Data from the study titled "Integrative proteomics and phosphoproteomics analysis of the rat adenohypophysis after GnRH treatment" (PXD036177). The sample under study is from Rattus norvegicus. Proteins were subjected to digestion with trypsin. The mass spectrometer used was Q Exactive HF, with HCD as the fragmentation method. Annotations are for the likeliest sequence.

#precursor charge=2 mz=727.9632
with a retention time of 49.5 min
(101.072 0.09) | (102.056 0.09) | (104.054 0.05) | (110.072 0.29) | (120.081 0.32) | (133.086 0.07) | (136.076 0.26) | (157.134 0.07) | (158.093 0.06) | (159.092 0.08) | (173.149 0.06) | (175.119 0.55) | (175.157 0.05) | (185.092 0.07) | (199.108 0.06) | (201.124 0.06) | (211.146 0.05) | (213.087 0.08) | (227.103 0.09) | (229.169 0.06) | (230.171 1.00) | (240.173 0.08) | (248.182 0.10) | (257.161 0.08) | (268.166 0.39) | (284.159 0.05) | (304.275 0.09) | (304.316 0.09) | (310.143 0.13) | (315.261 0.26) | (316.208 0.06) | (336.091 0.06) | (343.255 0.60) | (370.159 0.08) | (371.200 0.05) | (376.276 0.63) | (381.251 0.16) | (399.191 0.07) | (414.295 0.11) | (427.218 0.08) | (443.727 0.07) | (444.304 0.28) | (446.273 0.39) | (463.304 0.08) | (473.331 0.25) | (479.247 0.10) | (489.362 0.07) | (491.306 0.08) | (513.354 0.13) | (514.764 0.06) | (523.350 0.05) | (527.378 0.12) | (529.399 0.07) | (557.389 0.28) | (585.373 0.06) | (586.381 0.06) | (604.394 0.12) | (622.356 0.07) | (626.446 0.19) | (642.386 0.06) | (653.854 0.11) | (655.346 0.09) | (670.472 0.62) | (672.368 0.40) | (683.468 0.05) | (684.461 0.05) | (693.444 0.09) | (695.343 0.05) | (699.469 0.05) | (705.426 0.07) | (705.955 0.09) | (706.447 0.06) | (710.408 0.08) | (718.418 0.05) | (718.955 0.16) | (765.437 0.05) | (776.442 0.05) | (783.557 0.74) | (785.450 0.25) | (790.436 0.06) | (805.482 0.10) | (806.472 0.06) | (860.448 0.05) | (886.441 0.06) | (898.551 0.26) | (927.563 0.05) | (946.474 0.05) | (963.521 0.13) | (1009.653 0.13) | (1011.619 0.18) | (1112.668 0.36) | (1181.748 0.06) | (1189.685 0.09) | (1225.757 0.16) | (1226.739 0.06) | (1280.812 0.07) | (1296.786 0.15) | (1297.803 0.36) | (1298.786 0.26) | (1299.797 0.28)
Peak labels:
| m/z | ion |
|---|---|
| 102.056 | imm(E) |
| 158.093 | y1-NH3 |
| 175.119 | y1 |
| 230.171 | whole tag |
| 257.161 | y2-NH3 |
| 315.261 | a1 |
| 343.255 | b1 |
| 399.191 | int PETA |
| 444.304 | b2 |
| 446.273 | y4 |
| 529.399 | a3 |
| 557.389 | b3 |
| 655.346 | y6-NH3 |
| 670.472 | b4 |
| 672.368 | y6 |
| 718.955 | precursor-H2O 2+ |
| 783.557 | b5 |
| 785.450 | y7 |
| 898.551 | y8 |
| 1009.653 | b7 |
| 1011.619 | y9 |
| 1112.668 | y10 |
| 1181.748 | b9 |
| 1280.812 | b10 |
Proposed peptide: (tmt)-LTLLIPETAVR
Confidence in the match: firm
Chemical formula: C64[13C]4H120N15[15N]O18
Error: +3.3 ppm
Bond coverage: 8 of 10
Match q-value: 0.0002
Species: Rattus norvegicus
Order not fixed by the main ion series: P6-E7, T8-A9